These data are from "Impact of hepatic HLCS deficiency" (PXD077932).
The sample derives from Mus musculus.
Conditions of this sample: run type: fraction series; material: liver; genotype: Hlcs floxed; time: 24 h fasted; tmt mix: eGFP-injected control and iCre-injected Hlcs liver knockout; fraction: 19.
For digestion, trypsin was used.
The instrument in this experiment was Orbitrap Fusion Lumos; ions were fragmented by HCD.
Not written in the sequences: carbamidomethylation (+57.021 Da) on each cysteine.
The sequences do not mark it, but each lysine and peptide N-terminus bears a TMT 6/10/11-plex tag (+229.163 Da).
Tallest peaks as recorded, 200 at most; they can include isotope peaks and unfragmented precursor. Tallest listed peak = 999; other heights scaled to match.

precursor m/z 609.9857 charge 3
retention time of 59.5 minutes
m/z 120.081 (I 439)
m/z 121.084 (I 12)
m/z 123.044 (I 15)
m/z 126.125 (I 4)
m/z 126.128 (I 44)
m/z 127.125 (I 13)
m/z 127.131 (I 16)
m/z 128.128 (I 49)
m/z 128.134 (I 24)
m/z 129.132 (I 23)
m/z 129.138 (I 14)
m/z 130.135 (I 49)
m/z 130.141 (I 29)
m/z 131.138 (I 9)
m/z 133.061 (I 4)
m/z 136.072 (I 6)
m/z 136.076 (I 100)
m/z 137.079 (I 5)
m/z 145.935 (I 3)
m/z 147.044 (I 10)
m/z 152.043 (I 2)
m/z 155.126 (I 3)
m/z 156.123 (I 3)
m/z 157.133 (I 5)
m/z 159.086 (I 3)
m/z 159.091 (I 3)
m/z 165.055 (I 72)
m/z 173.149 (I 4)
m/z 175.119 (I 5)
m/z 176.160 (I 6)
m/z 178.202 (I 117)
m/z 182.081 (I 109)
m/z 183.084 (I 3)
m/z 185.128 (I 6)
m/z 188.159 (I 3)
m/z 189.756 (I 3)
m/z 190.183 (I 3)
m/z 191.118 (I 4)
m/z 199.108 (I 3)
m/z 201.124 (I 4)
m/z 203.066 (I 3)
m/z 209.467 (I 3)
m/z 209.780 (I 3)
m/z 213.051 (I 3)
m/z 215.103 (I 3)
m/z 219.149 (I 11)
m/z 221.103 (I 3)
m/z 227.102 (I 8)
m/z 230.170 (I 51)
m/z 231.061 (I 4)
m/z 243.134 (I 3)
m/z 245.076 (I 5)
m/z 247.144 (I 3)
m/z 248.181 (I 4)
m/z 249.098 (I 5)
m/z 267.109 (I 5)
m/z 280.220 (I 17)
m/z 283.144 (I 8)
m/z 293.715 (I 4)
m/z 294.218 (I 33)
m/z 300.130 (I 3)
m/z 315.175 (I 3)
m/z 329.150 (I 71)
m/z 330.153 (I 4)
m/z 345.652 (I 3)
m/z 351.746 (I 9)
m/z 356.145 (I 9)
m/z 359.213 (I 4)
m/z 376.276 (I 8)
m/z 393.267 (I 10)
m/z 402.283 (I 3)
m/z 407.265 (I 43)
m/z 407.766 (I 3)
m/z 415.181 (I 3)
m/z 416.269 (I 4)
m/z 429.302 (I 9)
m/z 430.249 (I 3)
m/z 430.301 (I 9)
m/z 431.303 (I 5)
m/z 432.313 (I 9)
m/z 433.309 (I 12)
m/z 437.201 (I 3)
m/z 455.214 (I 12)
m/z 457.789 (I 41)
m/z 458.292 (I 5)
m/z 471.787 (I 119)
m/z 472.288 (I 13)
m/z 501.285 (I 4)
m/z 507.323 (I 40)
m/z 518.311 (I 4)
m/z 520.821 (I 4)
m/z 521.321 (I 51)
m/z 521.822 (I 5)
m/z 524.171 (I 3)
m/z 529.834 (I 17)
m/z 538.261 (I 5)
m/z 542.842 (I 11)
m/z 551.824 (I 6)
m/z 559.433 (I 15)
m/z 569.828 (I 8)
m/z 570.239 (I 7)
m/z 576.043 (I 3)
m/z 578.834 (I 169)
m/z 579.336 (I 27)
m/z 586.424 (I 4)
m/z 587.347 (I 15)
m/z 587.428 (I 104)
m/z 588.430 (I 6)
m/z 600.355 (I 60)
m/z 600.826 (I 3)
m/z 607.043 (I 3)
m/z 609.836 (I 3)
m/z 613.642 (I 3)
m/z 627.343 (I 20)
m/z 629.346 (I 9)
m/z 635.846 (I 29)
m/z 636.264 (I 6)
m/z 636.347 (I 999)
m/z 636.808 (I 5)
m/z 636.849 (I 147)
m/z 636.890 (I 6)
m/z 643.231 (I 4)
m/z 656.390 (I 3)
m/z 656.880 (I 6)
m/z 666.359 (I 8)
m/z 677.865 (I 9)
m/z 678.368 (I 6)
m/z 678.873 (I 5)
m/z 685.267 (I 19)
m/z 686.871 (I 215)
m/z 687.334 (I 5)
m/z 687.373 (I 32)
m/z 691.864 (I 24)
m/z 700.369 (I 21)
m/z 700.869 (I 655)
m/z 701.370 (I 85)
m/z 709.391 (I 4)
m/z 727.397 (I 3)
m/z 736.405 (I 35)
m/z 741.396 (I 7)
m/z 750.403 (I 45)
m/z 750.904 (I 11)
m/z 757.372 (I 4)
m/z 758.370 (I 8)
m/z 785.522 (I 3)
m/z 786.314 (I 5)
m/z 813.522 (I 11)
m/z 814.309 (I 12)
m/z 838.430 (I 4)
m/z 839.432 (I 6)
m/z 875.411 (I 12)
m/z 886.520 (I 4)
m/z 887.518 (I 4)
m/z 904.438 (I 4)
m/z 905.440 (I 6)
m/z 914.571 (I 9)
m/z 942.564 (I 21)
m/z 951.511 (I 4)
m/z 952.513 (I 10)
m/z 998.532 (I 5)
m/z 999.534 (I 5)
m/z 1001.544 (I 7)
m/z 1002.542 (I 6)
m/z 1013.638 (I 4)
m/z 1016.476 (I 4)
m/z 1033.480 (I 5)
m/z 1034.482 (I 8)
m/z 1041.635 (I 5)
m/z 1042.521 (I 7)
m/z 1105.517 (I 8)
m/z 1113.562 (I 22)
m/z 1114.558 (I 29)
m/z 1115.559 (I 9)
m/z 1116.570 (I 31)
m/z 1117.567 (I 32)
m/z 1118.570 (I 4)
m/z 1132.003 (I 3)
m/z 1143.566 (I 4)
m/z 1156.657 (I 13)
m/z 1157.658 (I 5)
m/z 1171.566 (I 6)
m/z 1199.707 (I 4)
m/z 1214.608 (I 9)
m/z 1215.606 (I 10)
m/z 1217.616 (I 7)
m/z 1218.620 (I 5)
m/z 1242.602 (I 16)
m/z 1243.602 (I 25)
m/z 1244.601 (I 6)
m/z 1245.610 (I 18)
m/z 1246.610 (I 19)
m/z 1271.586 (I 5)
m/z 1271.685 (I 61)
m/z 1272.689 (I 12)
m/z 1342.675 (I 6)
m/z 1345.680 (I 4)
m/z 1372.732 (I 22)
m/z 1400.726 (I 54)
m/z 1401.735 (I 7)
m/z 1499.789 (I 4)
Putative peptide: KPEEVDDEVFY (0.99)
Chemical formula: C78[13C]8H128N14[15N]2O27; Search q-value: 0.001; Taxon: Mus musculus; Neutral mass: 1826.935 Da; Cleavage: one end was not made by the enzyme; Order taken from the database: P2-E3
Annotated peaks:
636.35,b7^2
700.87,b8^2
120.08,immonium F
578.83,b6^2
636.85,b7^2 isotope
471.79,b4^2
182.08,y1
587.43,b1
136.08,immonium Y
701.37,b8^2 isotope
329.15,y2
1271.69,b7
1400.73,b8
230.17,intact tag
521.32,b5^2
130.14,tag reporter
128.13,tag reporter
750.40,b9^2
126.13,tag reporter
407.27,b3^2
294.22,b1^2
130.14,tag reporter
579.34,b6^2 isotope
691.86,b8-H2O^2
128.13,tag reporter
129.13,tag reporter
1372.73,a8
942.56,b4
627.34,b7-H2O^2
685.27,int. PEEVDD
127.13,tag reporter
559.43,a1
129.14,tag reporter
127.13,tag reporter
1156.66,b6
472.29,b4^2 isotope
455.21,int. PEEV
121.08,immonium F isotope
1272.69,b7 isotope
750.90,b9^2 isotope
813.52,b3
219.15,int. VF-CO
356.15,int. PEE
131.14,tag reporter
914.57,a4
569.83,b6-H2O^2
227.10,int. PE
741.40,b9-H2O^2
570.24,int. PEEVD
1401.74,b8 isotope
588.43,b1 isotope
245.08,int. DE
1041.64,b5
521.82,b5^2 isotope
1157.66,b6 isotope
137.08,immonium Y isotope
126.13,tag reporter
231.06,int. DD
330.15,y2 isotope
1499.79,b9
1013.64,a5
203.07,int. DD-CO
407.77,b3^2 isotope
183.08,y1 isotope
785.52,a3
199.11,int. PE-CO
247.14,int. VF
215.10,int. VD